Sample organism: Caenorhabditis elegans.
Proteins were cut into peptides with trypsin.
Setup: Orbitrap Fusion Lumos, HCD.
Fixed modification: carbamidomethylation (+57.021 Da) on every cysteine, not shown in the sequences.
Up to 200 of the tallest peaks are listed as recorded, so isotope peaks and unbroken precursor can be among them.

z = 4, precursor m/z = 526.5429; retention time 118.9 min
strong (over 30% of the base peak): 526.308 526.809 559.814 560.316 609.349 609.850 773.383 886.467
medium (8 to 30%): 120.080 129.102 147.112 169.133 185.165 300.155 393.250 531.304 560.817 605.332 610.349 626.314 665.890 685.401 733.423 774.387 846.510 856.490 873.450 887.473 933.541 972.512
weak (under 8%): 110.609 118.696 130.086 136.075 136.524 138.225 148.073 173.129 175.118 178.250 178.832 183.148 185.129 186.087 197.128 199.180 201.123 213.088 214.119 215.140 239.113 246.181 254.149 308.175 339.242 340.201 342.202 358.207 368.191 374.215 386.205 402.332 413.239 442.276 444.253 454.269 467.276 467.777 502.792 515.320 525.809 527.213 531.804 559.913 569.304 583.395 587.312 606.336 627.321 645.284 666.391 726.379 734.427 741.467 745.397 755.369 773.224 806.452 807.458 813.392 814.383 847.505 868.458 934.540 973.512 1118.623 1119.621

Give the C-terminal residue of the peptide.
Lysine, K.

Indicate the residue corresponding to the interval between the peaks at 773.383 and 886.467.
The difference is 113.084, which corresponds to leucine or isoleucine (L/I), residue mass 113.084.

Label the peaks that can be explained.
- y1 +K, 147.112
- y2 +V, 246.181
- y3 +F, 393.250
- y3++, 197.128
- y5 +PD, 605.332
- y6 +K, 733.423
- y7 +L, 846.510
- y8 +S, 933.541
- y8++, 467.276
- y9++ +A, 502.792
- y10++ +G, 531.304
- y11 +G, 1118.623
- y11++, 559.814
- y12++ +V, 609.349
- y13++ +L, 665.890
- b4, 454.269
- b6 +DG, 626.314
- b7 +F, 773.383
- b8 +L, 886.467
- y1-H2O, 129.102
- y1-NH3, 130.086
- y5-H2O, 587.312
- y6-H2O++, 358.207
- b7-H2O, 755.369
- b8-H2O, 868.458
- SL-CO internal, 173.129
- GGA internal, 186.087
- SL internal, 201.123
- PD internal, 213.088
- VGG internal, 214.119
- LKP internal, 339.242
- PDIDGF internal, 645.284
- imm. F, 120.080
- y8++ isotope, 467.777
- y10++ isotope, 531.804
- y11++ isotope, 560.316
- y11++ 2nd isotope, 560.817
- y5 isotope, 606.336
- y12++ isotope, 609.850
- y12++ 2nd isotope, 610.349
- b6 isotope, 627.321
- y13++ isotope, 666.391
- y6 isotope, 734.427
- b7 isotope, 774.387
- b8 isotope, 887.473
- y8 isotope, 934.540
- y11 isotope, 1119.621

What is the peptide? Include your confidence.
  KPDIDGFLVGGASLKPDFVK (0.99)

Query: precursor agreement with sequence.
+0.6 ppm, based on a calculated m/z of 526.5426.

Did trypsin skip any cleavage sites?
None.

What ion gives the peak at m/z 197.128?
The peak at m/z 197.128 is y3++: the last 3 residues (FVK), charge 2+.

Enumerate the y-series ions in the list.
y1, y2, y3, y5, y6, y7, y8, y9, y10, y11, y12 and y13.